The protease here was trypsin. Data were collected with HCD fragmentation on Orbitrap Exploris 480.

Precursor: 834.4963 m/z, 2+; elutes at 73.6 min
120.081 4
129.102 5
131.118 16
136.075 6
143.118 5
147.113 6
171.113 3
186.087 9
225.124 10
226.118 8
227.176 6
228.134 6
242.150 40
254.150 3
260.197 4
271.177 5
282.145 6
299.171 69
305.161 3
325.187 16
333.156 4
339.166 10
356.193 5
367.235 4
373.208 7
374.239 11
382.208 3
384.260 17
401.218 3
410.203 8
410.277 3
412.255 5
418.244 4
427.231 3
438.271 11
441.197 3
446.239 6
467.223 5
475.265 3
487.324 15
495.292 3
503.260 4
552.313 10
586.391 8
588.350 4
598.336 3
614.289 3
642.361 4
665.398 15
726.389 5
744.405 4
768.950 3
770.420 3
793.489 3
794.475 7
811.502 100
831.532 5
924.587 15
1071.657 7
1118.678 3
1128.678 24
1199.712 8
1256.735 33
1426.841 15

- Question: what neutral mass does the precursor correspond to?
  The expression (m/z − 1.00728) × 2 evaluates to 1666.978 Da.

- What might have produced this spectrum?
  IQGIGAGFIPQVLNLK [very high]

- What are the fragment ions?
  y(1) 147.11 | y(2) 260.20 | y(3) 374.24 | y(4) 487.32 | y(5) 586.39 | y(7) 811.50 | y(8) 924.59 | y(9) 1071.66 | y(10) 1128.68 | y(11) 1199.71 | y(12) 1256.74 | y(14) 1426.84 | b(2) 242.15 | b(3) 299.17 | b(4) 412.26 | b(8) 744.41 | y(1)-H2O 129.10 | y(7)-NH3 794.48 | b(2)-NH3 225.12 | b(3)-NH3 282.15 | b(8)-H2O 726.39 | a(3) 271.18 | a(4) 384.26 | int. GI-CO 143.12 | int. GI 171.11 | int. QG 186.09 | int. PQ 226.12 | int. QV 228.13 | int. PQV 325.19 | int. GAGF 333.16 | int. QGIG 356.19 | int. IPQV 438.27 | int. PQVLN 552.31 | int. PQVLNL 665.40 | imm. F 120.08

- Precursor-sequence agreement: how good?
  Against the calculated m/z of 834.4958, the error is +0.6 ppm.

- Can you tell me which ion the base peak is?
  The ion observed at m/z 811.502 is y(7). It represents the last 7 residues (PQVLNLK), charge 1+.

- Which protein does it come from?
  Cysteine synthase (cysK, A0A857DKT0), residues 221 to 236.